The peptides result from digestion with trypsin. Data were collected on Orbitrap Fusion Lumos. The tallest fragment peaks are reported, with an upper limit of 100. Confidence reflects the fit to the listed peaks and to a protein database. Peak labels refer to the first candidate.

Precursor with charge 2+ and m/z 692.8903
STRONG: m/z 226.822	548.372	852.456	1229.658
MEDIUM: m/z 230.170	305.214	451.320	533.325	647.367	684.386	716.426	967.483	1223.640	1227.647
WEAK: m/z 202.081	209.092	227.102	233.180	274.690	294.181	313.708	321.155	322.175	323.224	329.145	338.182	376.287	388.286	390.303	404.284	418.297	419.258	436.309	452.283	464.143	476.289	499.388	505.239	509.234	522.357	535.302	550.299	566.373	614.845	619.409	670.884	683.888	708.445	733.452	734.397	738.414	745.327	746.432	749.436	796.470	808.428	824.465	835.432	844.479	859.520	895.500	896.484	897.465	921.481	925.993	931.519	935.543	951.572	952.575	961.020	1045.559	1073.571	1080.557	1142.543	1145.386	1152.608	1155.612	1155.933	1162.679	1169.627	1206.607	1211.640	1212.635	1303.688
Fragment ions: y(2) +YR at 338.182; y(6) at 738.414; y(7) +N at 852.456; y(8) +N(deam) at 967.483; b(1) +(tmtpro)-L at 418.297; b(2) +N(deam) at 533.325; b(3) +N at 647.367; b(4) +V at 746.432; b(5) +I at 859.520; y(2)-NH3 at 321.155; y(4)-NH3 at 509.234; y(7)-NH3 at 835.432; a(1) at 390.303; precursor-H2O++ at 683.888; internal-N(deam)NV at 329.145; intact tag at 305.214; precursor-H2O++ isotope at 684.386
Peptide: (tmtpro)-LN(deam)NVISTYR (0.99)
Modified residues: a TMTpro tag on the N-terminus and deamidation on N2; Monoisotopic mass: 1383.7683 Da; Precursor mass error: -1.6 ppm; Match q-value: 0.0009; From protein: Uncharacterized protein (Bd1184, Q6MNQ6); Position in protein: 151-159; Observed mass: 1383.766 Da; Stretches of unproven order: S6-T7, Y8-R9